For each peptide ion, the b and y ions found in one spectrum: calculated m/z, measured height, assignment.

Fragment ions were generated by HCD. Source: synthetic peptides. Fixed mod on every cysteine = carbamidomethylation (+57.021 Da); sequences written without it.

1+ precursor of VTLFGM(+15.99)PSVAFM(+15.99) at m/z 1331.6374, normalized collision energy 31
mz[166.053]=140 <y1>
mz[313.122]=350 <y2>
mz[314.207]=70 <b3>
mz[384.159]=130 <y3>
mz[483.227]=110 <y4>
mz[665.333]=240 <b6>
mz[667.312]=999 <y6>
mz[849.417]=80 <b8>
mz[1019.523]=90 <b10>

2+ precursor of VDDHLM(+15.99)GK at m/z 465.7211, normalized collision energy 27
mz[147.113]=100 <y1>
mz[204.134]=200 <y2>
mz[215.103]=180 <b2>
mz[301.160]=170 <y5^2>
mz[330.130]=130 <b3>
mz[351.170]=110 <y3>
mz[358.673]=999 <y6^2>
mz[416.187]=889 <y7^2>
mz[464.254]=290 <y4>
mz[467.188]=170 <b4>
mz[580.273]=160 <b5>
mz[601.313]=230 <y5>
mz[716.340]=280 <y6>
mz[727.308]=90 <b6>
mz[831.367]=480 <y7>

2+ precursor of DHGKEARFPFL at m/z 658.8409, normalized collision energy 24
mz[132.102]=30 <y1>
mz[253.093]=370 <b2>
mz[310.115]=60 <b3>
mz[376.223]=80 <y3>
mz[438.210]=60 <b4>
mz[519.759]=70 <b9^2>
mz[532.798]=60 <y9^2>
mz[567.252]=40 <b5>
mz[593.294]=170 <b10^2>
mz[601.327]=999 <y10^2>
mz[638.289]=20 <b6>
mz[679.393]=30 <y5>
mz[750.430]=110 <y6>
mz[794.390]=40 <b7>
mz[879.472]=150 <y7>
mz[941.459]=60 <b8>
mz[1007.567]=50 <y8>
mz[1064.589]=320 <y9>

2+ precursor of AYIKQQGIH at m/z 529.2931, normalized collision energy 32
mz[156.077]=999 <y1>
mz[235.108]=430 <b2>
mz[326.182]=170 <y3>
mz[355.701]=280 <y6^2>
mz[412.243]=330 <y7^2>
mz[493.775]=150 <y8^2>
mz[582.299]=150 <y5>
mz[710.394]=659 <y6>
mz[823.478]=360 <y7>

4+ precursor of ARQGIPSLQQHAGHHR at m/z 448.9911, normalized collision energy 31
mz[175.119]=180 <y1>
mz[207.116]=50 <b4^2>
mz[228.146]=60 <b2>
mz[263.658]=20 <b5^2>
mz[289.151]=20 <y5^2>
mz[312.178]=110 <y2>
mz[356.204]=60 <b3>
mz[357.681]=60 <y6^2>
mz[413.226]=909 <b4>
mz[421.710]=30 <y7^2>
mz[423.218]=490 <y11^3>
mz[449.237]=140 <y3>
mz[485.739]=90 <y8^2>
mz[506.258]=220 <y4>
mz[526.310]=599 <b5>
mz[542.281]=260 <y9^2>
mz[577.295]=370 <y5>
mz[585.797]=599 <y10^2>
mz[634.324]=999 <y11^2>
mz[710.394]=30 <b7>
mz[714.354]=220 <y6>
mz[842.413]=150 <y7>
mz[970.471]=70 <y8>

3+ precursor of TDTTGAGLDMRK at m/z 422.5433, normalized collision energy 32
mz[147.113]=180 <y1>
mz[217.082]=609 <b2>
mz[217.631]=130 <y3^2>
mz[275.144]=60 <y4^2>
mz[303.214]=100 <y2>
mz[318.130]=40 <b3>
mz[331.686]=90 <y5^2>
mz[360.197]=280 <y6^2>
mz[395.716]=240 <y7^2>
mz[424.226]=470 <y8^2>
mz[434.254]=959 <y3>
mz[474.750]=460 <y9^2>
mz[525.274]=180 <y10^2>
mz[549.281]=779 <y4>
mz[582.788]=20 <y11^2>
mz[662.365]=200 <y5>
mz[719.387]=999 <y6>
mz[790.424]=290 <y7>
mz[847.445]=969 <y8>
mz[948.493]=160 <y9>

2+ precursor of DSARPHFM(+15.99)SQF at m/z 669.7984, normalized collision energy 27
mz[166.086]=90 <y1>
mz[203.066]=30 <b2>
mz[294.145]=110 <y2>
mz[332.662]=30 <b6^2>
mz[381.177]=170 <y3>
mz[406.196]=100 <b7^2>
mz[430.204]=460 <b4>
mz[479.714]=529 <b8^2>
mz[523.230]=340 <b9^2>
mz[527.257]=30 <b5>
mz[528.212]=100 <y4>
mz[533.250]=20 <y8^2>
mz[568.769]=40 <y9^2>
mz[587.259]=999 <b10^2>
mz[612.285]=180 <y10^2>
mz[664.316]=539 <b6>
mz[675.281]=120 <y5>
mz[811.385]=360 <b7>
mz[909.392]=210 <y7>
mz[958.420]=260 <b8>
mz[1045.452]=120 <b9>

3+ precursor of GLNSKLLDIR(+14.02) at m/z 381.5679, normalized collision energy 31
mz[171.113]=100 <b2>
mz[189.135]=190 <y1>
mz[302.219]=999 <y2>
mz[386.258]=50 <y6^2>
mz[417.246]=200 <y3>
mz[429.774]=60 <y7^2>
mz[486.795]=60 <y8^2>
mz[530.330]=310 <y4>
mz[613.367]=40 <b6>
mz[643.414]=470 <y5>
mz[771.509]=60 <y6>
mz[858.541]=30 <y7>

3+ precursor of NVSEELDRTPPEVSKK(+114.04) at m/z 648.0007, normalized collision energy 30
mz[214.119]=210 <b2>
mz[261.156]=110 <y1>
mz[301.151]=30 <b3>
mz[389.251]=70 <y2>
mz[401.227]=30 <y6^2>
mz[449.753]=170 <y7^2>
mz[476.283]=110 <y3>
mz[575.351]=50 <y4>
mz[578.328]=50 <y9^2>
mz[635.841]=60 <y10^2>
mz[692.383]=90 <y11^2>
mz[704.394]=20 <y5>
mz[756.904]=130 <y12^2>
mz[801.446]=130 <y6>
mz[821.426]=140 <y13^2>
mz[864.942]=999 <y14^2>
mz[898.499]=100 <y7>
mz[914.476]=20 <y15^2>
mz[943.448]=20 <b8>
mz[999.547]=10 <y8>
mz[1044.496]=60 <b9>

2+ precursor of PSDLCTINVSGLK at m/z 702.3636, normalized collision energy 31
mz[147.113]=150 <y1>
mz[185.092]=280 <b2>
mz[260.197]=50 <y2>
mz[300.119]=999 <b3>
mz[317.218]=140 <y3>
mz[404.250]=350 <y4>
mz[413.203]=320 <b4>
mz[496.266]=30 <y9^2>
mz[503.319]=120 <y5>
mz[552.808]=10 <y10^2>
mz[573.234]=120 <b5>
mz[617.362]=370 <y6>
mz[674.281]=50 <b6>
mz[730.446]=240 <y7>
mz[787.365]=40 <b7>
mz[831.493]=490 <y8>
mz[901.408]=40 <b8>
mz[991.524]=699 <y9>
mz[1000.477]=40 <b9>
mz[1104.608]=200 <y10>
mz[1144.530]=20 <b11>
mz[1219.635]=290 <y11>
mz[1257.614]=10 <b12>
mz[1306.667]=330 <y12>